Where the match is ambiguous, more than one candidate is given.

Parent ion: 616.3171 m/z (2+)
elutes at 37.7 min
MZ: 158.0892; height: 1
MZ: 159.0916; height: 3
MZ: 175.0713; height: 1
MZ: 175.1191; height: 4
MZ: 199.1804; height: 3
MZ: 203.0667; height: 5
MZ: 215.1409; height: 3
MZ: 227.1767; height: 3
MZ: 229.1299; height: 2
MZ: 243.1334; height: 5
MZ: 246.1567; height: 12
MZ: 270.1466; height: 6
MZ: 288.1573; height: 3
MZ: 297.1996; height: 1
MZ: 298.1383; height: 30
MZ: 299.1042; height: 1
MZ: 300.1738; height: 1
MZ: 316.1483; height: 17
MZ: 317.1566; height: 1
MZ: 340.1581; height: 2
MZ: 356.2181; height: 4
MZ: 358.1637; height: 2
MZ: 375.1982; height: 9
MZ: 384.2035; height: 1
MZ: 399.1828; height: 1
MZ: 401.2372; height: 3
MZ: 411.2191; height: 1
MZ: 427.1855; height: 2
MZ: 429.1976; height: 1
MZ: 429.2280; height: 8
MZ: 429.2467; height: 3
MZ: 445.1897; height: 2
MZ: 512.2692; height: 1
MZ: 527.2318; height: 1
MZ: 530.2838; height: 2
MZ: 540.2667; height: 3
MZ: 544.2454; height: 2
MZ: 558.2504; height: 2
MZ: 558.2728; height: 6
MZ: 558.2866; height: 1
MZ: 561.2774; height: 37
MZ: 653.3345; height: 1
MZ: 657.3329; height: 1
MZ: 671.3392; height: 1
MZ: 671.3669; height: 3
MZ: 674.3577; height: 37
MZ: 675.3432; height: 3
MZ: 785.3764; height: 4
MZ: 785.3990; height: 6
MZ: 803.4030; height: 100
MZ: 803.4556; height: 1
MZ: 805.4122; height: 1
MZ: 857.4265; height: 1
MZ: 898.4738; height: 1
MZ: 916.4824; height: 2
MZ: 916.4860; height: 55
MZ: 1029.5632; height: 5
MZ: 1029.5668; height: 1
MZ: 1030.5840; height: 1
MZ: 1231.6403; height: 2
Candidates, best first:
1) DSLLELWEAR (99%)
PTMs: none
Intensity explained: 87%
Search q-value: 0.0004
Measured neutral mass: 1230.620 Da
Peaks accounted for: 175.1191 is y1; 246.1567 is y2; 375.1982 is y3; 561.2774 is y4; 674.3577 is y5; 803.4030 is y6; 916.4860 is y7; 1029.5668 is y8; 203.0667 is b2; 316.1483 is b3; 429.2280 is b4; 558.2728 is b5; 671.3669 is b6; 857.4265 is b7; 229.1299 is y2-NH3; 544.2454 is y4-NH3; 657.3329 is y5-NH3; 785.3990 is y6-H2O; 898.4738 is y7-H2O; 298.1383 is b3-H2O; 411.2191 is b4-H2O; 540.2667 is b5-H2O; 175.0713 is a2; 288.1573 is a3; 401.2372 is a4; 530.2838 is a5; 199.1804 is int(LL-CO); 227.1767 is int(LL); 243.1334 is int(LE); 356.2181 is int(LLE); 558.2504 is int(ELWE); 159.0916 is immonium W

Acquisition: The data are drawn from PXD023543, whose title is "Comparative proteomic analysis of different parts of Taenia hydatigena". The sample material stems from Taenia hydatigena. The study compares the proteomes of two parts of the larval cyst (Cysticercus tenuicollis) of the canine tapeworm Taenia hydatigena: the scolex (CS) and the cyst without the scolex (CWS). The cysts were collected from the mesentery of slaughtered sheep and profiled by label-free LC-MS/MS, with selected proteins validated by Western blotting. Proteolytic enzyme: trypsin. For these measurements the instrument was TripleTOF 5600.